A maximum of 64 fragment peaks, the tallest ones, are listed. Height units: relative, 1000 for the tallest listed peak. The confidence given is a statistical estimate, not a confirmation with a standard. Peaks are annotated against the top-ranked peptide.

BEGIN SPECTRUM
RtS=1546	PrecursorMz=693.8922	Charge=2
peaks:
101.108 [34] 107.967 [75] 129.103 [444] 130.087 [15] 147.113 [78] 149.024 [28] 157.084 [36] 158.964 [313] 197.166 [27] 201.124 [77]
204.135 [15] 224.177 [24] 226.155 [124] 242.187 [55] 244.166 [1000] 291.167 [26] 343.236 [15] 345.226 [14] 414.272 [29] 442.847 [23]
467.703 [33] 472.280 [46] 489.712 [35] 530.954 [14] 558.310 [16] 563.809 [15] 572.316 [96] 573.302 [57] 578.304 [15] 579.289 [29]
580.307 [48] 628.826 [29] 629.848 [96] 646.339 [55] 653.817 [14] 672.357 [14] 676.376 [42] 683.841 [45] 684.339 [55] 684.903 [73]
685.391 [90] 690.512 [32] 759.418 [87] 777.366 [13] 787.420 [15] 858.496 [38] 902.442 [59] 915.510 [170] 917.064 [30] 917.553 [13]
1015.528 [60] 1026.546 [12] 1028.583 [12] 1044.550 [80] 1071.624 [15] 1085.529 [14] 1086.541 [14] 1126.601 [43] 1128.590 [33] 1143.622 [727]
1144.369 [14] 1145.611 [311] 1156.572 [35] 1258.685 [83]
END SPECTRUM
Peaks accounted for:
ion	m/z
a1	101.108
y1-18	129.103
y1-17	130.087
y1	147.113
b2-18	224.177
y2-18	226.155
b2	242.187
y2	244.166
b3	343.236
b4	472.280
b10-17^2	563.809
b10^2	572.316
y10^2	573.302
y11^2	629.848
y5	646.339
parent-17^2	685.391
y6	759.418
y7	858.496
y8	915.510
y9-18	1026.546
b9	1028.583
y9	1044.550
b10-17	1126.601
y10-17	1128.590
b10	1143.622
y10	1145.611
y11	1258.685
Candidates, best first:
1) KLTEGVLMRDPK (high, 99%)
Mods: none; Theoretical neutral mass: 1385.7701 Da; Precursor error: -0.2 ppm; Bond coverage: 10 of 11; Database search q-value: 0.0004; Taxon: Homo sapiens; Observed mass: 1385.770 Da; Order not fixed by the main ion series: M8-R9

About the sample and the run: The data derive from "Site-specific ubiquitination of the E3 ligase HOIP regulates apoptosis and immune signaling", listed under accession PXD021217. The sample analysed here came from Homo sapiens. The sample: strain: HEK293T; material: cells; extract: GST-linear TUBE pulldown, in-gel tryptic digest. Digested with trypsin. How were the spectra acquired? On Q Exactive, using HCD.